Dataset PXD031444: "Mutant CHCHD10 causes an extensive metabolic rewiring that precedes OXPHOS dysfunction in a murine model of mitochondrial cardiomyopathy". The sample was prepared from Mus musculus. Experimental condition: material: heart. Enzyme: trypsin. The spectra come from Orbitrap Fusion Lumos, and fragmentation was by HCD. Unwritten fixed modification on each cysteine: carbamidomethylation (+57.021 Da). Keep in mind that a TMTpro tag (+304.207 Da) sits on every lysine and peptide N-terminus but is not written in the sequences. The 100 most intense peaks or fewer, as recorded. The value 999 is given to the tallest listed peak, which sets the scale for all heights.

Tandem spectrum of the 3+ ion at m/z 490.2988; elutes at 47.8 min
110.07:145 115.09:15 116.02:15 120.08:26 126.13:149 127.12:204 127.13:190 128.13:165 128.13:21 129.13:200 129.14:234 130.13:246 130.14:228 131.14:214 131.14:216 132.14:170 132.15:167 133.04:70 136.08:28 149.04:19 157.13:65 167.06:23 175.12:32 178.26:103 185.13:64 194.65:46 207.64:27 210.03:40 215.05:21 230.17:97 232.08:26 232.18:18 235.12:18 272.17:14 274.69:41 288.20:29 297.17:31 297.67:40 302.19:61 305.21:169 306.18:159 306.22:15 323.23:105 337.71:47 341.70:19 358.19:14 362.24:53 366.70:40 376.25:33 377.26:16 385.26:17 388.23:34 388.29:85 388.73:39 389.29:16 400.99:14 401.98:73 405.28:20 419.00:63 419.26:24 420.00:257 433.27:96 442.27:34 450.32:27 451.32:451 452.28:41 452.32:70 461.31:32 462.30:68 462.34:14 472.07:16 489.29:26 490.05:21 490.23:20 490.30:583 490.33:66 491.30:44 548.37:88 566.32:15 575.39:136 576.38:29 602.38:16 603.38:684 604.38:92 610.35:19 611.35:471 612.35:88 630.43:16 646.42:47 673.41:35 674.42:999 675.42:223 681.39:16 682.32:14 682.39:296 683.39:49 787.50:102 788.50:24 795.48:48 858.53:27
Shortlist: {"GAGIALACK": "confident"}
Modifications: only the fixed ones; Molecular formula: C52[13C]14H115N13[15N]4O17S; Monoisotopic mass: 1467.8729 Da; Backbone bonds with an ion: 7 of 8; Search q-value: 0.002; Species: Mus musculus; Measured neutral mass: 1467.875 Da; Peptide ends: one end was not made by the enzyme
Fragment ions: 126.13: reporter ion, 127.12: reporter ion, 127.13: reporter ion, 128.13: reporter ion, 128.13: reporter ion, 129.13: reporter ion, 129.14: reporter ion, 130.13: reporter ion, 130.14: reporter ion, 131.14: reporter ion, 131.14: reporter ion, 132.14: reporter ion, 132.15: reporter ion, 133.04: imm. C(cam), 157.13: int(IA-CO), 185.13: int(IA), 232.08: int(AC), 297.67: y2-NH3++, 305.21: intact tag, 306.18: y2++, 306.22: intact tag 13C, 341.70: y3++, 362.24: b1, 405.28: a2, 433.27: b2, 451.32: y1, 452.32: y1 13C, 462.30: a3, 490.30: parent+++, 575.39: a4, 576.38: a4 13C, 603.38: b4, 604.38: b4 13C, 611.35: y2, 612.35: y2 13C, 646.42: a5, 674.42: b5, 675.42: b5 13C, 682.39: y3, 683.39: y3 13C, 787.50: b6, 788.50: b6 13C, 795.48: y4, 858.53: b7